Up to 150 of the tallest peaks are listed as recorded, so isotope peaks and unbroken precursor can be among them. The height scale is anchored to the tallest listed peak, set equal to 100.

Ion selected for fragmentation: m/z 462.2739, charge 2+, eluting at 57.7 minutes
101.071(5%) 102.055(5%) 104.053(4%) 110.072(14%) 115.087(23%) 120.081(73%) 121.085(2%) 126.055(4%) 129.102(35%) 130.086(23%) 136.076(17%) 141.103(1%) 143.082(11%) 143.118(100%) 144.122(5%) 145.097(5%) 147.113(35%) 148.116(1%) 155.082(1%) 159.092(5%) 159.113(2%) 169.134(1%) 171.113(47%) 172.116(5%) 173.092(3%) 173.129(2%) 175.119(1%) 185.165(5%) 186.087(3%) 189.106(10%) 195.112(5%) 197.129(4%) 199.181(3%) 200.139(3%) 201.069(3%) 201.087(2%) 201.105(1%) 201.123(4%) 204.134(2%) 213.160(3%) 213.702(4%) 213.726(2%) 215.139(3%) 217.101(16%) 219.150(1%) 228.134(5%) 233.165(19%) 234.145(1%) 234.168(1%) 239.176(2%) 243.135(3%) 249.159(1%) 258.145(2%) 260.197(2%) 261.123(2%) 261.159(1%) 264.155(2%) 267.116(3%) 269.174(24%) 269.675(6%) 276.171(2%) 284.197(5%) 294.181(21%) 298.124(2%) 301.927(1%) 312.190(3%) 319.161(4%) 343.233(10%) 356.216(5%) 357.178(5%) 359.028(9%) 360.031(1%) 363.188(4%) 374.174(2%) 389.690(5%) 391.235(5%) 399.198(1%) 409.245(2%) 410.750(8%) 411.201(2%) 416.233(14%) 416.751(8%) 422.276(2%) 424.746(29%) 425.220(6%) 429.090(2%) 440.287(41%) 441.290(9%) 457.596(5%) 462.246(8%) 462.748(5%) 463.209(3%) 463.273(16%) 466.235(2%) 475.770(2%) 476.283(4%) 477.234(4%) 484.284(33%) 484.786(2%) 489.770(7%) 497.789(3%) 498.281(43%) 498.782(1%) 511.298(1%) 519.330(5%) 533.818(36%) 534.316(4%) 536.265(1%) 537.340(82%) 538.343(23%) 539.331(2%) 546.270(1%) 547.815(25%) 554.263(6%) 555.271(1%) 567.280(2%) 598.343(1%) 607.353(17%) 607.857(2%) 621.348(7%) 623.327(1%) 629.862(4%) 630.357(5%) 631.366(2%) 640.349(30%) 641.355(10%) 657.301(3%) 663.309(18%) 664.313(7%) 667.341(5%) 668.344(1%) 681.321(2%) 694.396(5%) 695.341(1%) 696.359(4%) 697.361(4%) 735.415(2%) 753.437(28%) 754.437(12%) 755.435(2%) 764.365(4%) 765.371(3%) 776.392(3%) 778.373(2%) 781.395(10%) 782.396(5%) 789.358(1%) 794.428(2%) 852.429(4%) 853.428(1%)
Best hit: AVLCPPPVK - 0.99
PTMs: none | Calculated monoisotopic mass: 922.5310 Da | Explained intensity: 43%
Ion assignments:
  147.113 y1 +K
  343.233 y3 +PV
  440.287 y4 +P
  537.340 y5 +P
  269.174 y5++
  640.349 y6 +C
  753.437 y7 +L
  171.113 b2 +AV
  284.197 b3 +L
  129.102 y1-H2O
  130.086 y1-NH3
  422.276 y4-H2O
  623.327 y6-NH3
  143.118 a2
  294.181 internal-PPV
  298.124 internal-CPP
  391.235 internal-PPPV
  144.122 a2 isotope
  148.116 y1 isotope
  172.116 b2 isotope
  269.675 y5++ isotope
  441.290 y4 isotope
  538.343 y5 isotope
  641.355 y6 isotope
  754.437 y7 isotope
  755.435 y7 2nd isotope

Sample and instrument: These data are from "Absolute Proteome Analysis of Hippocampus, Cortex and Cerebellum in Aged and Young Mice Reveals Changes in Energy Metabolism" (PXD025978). The sample was prepared from Mus musculus. Experimental condition: strain: C57BL/10J; extract: SDS lysate, MED FASP LysC and trypsin digest. Protease used: trypsin. Mass spectrometer: Q Exactive HF. Fragmentation method: HCD.